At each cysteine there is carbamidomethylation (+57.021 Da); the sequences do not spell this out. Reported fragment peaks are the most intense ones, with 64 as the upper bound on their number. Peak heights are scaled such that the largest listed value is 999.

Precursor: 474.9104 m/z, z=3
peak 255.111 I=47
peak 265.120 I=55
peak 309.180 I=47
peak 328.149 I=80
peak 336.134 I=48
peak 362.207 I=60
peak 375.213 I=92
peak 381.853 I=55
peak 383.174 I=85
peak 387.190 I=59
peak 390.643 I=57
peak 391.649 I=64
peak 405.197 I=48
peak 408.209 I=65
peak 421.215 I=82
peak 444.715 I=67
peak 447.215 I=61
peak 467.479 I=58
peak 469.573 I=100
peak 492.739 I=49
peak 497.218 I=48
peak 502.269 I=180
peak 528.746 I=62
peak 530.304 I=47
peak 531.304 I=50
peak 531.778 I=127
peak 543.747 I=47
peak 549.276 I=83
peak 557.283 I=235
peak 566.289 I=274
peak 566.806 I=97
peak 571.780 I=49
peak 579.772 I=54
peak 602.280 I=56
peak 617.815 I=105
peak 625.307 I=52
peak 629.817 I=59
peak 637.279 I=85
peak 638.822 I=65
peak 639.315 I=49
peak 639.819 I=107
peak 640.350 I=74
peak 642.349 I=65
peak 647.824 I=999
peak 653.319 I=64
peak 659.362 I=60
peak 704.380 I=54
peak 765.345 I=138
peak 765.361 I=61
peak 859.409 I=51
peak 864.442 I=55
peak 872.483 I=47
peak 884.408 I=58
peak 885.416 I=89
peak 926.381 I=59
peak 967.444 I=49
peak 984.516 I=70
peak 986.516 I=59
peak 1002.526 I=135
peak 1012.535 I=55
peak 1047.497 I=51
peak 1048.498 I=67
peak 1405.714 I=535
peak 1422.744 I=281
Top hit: KYEMGRQPANTK
Estimated probability: 0.99
Chemical formula: C60H99N19O19S
Calculated monoisotopic mass: 1421.7085 Da
Error: +0.6 ppm
Cleavages seen: 6 of 11
Protein match: Small ribosomal subunit protein eS8z (RPS8A, Q93VG5)
Species: Arabidopsis thaliana
Observed mass: 1421.709 Da
Stretches of unproven order: M4-Q7, P8-A9, N10-T11
Assigned peaks: 362.207 [y3], 421.215 [b3], 447.215 [b7(2+)], 530.304 [y5], 557.283 [y10-18(2+)], 566.289 [y10(2+)], 579.772 [b10-17(2+)], 629.817 [b11-18(2+)], 638.822 [b11(2+)], 639.315 [y11-17(2+)], 640.350 [y6-18], 647.824 [y11(2+)], 984.516 [y9-18], 1002.526 [y9]

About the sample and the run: The biological source of the sample is Arabidopsis thaliana. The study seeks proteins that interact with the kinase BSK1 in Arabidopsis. Sample details: material: seedlings; time: 10 days; extract: anti-GFP immunoprecipitation. The protease here was trypsin. Run on timsTOF Pro, fragmented with CID.